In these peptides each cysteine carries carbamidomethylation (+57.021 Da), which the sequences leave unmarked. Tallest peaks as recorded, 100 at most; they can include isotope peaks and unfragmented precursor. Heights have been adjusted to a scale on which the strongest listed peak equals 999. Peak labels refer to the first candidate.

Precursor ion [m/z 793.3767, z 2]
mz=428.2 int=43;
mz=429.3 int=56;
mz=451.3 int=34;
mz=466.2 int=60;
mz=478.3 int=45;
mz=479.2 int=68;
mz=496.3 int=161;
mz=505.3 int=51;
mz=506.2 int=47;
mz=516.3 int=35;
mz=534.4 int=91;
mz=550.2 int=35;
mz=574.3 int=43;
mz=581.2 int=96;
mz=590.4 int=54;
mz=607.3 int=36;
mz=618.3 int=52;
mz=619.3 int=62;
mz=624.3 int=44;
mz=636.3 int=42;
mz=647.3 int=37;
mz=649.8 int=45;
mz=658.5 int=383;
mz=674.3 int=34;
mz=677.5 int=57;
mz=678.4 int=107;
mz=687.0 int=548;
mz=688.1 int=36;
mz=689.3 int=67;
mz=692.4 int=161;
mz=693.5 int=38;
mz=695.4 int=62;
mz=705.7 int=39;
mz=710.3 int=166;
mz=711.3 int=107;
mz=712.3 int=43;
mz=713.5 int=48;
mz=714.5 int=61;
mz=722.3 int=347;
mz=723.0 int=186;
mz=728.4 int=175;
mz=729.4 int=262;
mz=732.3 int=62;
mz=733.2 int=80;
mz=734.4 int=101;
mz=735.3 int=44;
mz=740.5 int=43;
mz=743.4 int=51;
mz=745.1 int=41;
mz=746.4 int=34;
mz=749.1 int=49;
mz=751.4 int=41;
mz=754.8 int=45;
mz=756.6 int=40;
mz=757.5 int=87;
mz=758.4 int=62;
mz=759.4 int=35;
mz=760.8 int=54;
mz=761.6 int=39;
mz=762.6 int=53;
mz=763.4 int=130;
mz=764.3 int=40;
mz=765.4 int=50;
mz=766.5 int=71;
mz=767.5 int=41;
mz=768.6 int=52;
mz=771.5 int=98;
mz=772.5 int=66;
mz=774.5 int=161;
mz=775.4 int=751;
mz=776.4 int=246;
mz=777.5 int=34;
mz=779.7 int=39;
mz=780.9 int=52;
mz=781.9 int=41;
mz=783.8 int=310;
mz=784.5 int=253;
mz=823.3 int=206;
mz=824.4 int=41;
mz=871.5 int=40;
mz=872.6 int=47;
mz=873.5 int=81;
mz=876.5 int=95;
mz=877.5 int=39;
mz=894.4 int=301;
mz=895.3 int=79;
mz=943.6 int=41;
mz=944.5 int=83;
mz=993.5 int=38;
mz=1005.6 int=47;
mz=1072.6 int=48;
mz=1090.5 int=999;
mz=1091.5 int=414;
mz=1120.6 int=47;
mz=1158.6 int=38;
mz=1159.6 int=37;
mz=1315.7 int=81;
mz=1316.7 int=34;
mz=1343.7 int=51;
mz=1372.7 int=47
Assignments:
1090.5	y(9)
687.0	y(12)++
1091.5	y(9) M+1
658.5	y(11)++
722.3	y(13)++
894.4	y(7)
823.3	y(6)
710.3	y(5)
692.4	b(8)
496.3	b(6)
763.4	b(9)
581.2	y(4)
876.5	b(10)
1315.7	y(11)
895.3	y(7) M+1
479.2	b(6)-NH3
466.2	y(3)
1120.6	b(12)
1005.6	b(11)
1372.7	y(12)
478.3	b(6)-H2O
824.4	y(6) M+1
764.3	b(9) M+1
693.5	b(8) M+1
993.5	y(8)
1316.7	y(11) M+1
746.4	b(9)-NH3
Shortlist:
  AAAGPQPVALEDCMR	confident
Mods: only the fixed ones
Monoisotopic mass: 1584.7388 Da
Share of listed intensity explained: 45%
Bond coverage: 10 of 14
Protein: ubiquitinyl hydrolase 1 (CHLRE_02g117850v5, A0A2K3E3G0)
Organism: Chlamydomonas reinhardtii

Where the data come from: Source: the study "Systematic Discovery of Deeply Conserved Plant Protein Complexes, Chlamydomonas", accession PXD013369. Sample from Chlamydomonas reinhardtii. Conditions of this sample: run type: fraction series; material: whole cells; fraction: 50. The protease here was trypsin. Fragmentation method: CID. Expect fragment mass errors of up to 0.5 m/z.